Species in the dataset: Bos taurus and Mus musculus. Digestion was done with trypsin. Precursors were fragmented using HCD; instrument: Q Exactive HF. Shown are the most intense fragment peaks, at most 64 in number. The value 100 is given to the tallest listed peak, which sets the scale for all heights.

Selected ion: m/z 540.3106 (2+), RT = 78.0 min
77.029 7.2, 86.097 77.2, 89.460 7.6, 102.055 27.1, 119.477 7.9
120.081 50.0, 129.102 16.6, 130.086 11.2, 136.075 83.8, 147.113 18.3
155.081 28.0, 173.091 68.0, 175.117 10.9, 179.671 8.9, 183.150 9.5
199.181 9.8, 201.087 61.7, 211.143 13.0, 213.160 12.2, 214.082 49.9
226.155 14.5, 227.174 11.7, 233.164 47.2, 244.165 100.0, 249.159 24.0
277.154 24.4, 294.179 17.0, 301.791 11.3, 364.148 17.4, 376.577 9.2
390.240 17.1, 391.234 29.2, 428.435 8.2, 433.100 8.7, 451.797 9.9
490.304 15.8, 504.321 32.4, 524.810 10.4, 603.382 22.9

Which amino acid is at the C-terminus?
That is lysine (K).

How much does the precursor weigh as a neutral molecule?
1078.607 Da, from (m/z − 1.00728) × 2.

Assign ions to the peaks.
147.113 (y(1) +K) | 244.165 (y(2) +P) | 391.234 (y(3) +F) | 490.304 (y(4) +V) | 603.382 (y(5) +I) | 201.087 (b(2) +AE) | 364.148 (b(3) +Y) | 129.102 (y(1)-H2O) | 130.086 (y(1)-NH3) | 226.155 (y(2)-H2O) | 173.091 (a(2)) | 199.181 (int(LI-CO)) | 213.160 (int(IV)) | 227.174 (int(LI)) | 249.159 (int(YL-CO)) | 277.154 (int(YL)) | 390.240 (int(YLI)) | 86.097 (imm. L/I) | 102.055 (imm. E) | 120.081 (imm. F) | 136.075 (imm. Y)

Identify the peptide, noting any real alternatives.
AEYLIVFPK
Probability: 0.99
Other candidates: none